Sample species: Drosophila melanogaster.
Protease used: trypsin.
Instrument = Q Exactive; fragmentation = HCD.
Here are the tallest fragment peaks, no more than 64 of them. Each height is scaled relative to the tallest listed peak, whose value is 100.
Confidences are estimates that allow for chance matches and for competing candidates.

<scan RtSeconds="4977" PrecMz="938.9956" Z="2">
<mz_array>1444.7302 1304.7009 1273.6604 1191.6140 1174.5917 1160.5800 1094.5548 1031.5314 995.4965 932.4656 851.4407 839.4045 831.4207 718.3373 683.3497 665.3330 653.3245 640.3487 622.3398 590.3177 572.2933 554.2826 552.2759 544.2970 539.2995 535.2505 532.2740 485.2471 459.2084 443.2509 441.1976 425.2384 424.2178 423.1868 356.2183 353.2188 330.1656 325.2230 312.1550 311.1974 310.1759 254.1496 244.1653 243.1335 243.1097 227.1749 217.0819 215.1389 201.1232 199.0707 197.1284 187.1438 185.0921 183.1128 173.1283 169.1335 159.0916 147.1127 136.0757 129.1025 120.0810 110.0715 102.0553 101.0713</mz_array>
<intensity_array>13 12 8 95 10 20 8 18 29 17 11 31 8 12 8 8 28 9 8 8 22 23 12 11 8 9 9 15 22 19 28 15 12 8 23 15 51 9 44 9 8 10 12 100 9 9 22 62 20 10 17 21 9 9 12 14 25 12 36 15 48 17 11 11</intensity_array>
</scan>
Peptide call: TLFAGNLEVTIADDELR
Certainty: 90%
Lower-ranked matches: none in contention
Modifications: none
Precursor error: +10.0 ppm
Explained intensity: 30%
Backbone bonds with an ion: 9 of 16
Source protein: RNA-binding protein spenito (nito, Q7KMJ6)
Position in protein: 315-331
Species: Drosophila melanogaster
Observed mass: 1875.977 Da
Stretches of unproven order: T1-L2, F3-A4, G5-N6, A12-D13, D14-R17
Peak labels: {"b2": 215.1389, "int(EVT)": 330.1656, "F immonium": 120.0810, "int(EVT-H2O)": 312.1550, "a2": 187.1438, "y10": 1160.5800, "y9": 1031.5314, "b2-H2O": 197.1284, "y8": 932.4656, "y13": 1444.7302, "y6": 718.3373, "E immonium": 102.0553, "y4": 532.2740, "int(AGN)": 243.1097, "y11": 1273.6604, "y7": 831.4207}
Likely co-fragmented peptide: LEISELPVGVWTQNYK [z=2] - y1 147.1127, b2 243.1335, y2 310.1759, b3 356.2183, y3 424.2178, b4 443.2509, y4 552.2759, b5 572.2933, y5 653.3245, y6 839.4045, y8 995.4965, y10 1191.6140, y11 1304.7009